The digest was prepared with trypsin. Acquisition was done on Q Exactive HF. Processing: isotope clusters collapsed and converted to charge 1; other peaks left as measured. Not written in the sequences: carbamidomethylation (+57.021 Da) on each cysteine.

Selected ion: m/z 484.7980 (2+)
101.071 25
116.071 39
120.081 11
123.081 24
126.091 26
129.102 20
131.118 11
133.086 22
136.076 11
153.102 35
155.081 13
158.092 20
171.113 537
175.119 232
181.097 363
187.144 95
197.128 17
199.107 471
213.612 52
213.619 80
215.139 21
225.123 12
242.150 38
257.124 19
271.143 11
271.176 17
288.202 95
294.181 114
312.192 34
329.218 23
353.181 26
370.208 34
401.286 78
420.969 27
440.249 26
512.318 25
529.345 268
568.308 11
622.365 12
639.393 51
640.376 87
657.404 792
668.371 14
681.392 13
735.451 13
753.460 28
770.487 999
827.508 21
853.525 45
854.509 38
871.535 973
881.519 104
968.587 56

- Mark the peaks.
  - 175.119: y1 +R
- 288.202: y2 +I
- 401.286: y3 +L
- 529.345: y4 +Q
- 657.404: y5 +Q
- 770.487: y6 +I
- 871.535: y7 +T
- 199.107: b2 +PT
- 312.192: b3 +I
- 440.249: b4 +Q
- 568.308: b5 +Q
- 681.392: b6 +L
- 158.092: y1-NH3
- 271.176: y2-NH3
- 512.318: y4-NH3
- 640.376: y5-NH3
- 753.460: y6-NH3
- 853.525: y7-H2O
- 854.509: y7-NH3
- 181.097: b2-H2O
- 294.181: b3-H2O
- 171.113: a2
- 968.587: prec
- 187.144: int TI-CO
- 197.128: int TI-H2O
- 215.139: int TI
- 242.150: int IQ
- 257.124: int QQ
- 370.208: int IQQ
- 101.071: Imm-Q

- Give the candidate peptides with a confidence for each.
  - PTIQQLIR (confidence 99%)

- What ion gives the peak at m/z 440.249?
  m/z 440.249 represents b4, namely the first 4 residues (PTIQ), charge 1+.

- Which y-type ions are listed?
  y1, y2, y3, y4, y5, y6 and y7.

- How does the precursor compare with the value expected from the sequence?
  Since the calculated m/z is 484.7980, the error works out to 0.0 ppm.

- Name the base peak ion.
  The ion at m/z 770.487 is y6, corresponding to the last 6 residues (IQQLIR), charge 1+.